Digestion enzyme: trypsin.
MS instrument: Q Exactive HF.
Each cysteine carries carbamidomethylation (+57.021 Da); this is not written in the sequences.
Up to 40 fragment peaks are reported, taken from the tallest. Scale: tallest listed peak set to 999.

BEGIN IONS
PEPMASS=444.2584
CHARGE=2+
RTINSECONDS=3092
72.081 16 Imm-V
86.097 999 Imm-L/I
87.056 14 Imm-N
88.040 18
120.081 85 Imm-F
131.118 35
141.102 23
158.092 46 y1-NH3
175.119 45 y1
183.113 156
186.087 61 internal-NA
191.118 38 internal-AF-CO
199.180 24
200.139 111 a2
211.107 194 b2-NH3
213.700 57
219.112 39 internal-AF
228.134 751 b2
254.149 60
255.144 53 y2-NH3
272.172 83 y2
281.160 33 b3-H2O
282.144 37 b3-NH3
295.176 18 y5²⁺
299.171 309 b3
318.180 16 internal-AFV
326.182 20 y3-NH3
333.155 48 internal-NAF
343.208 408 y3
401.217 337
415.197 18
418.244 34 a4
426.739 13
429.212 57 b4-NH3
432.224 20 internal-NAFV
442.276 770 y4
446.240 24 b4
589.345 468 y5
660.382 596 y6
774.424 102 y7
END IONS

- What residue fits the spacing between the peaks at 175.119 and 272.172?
  For a gap of 97.053, the match is proline (P), with residue mass 97.053.

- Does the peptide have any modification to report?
  No, nothing to report.

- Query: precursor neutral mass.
  A neutral mass of 886.502 Da follows from (m/z − 1.00728) × 2.

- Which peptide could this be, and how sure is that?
  1. LNAFVAPR, 0.99

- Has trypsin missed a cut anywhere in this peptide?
  None were missed.

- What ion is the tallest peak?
  Assignment for m/z 86.097: Imm-L/I, i.e. the immonium ion of leucine or isoleucine.

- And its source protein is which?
  S-methyl-5'-thioadenosine phosphorylase (CNAG_00165, J9VDD8), residues 171 to 178.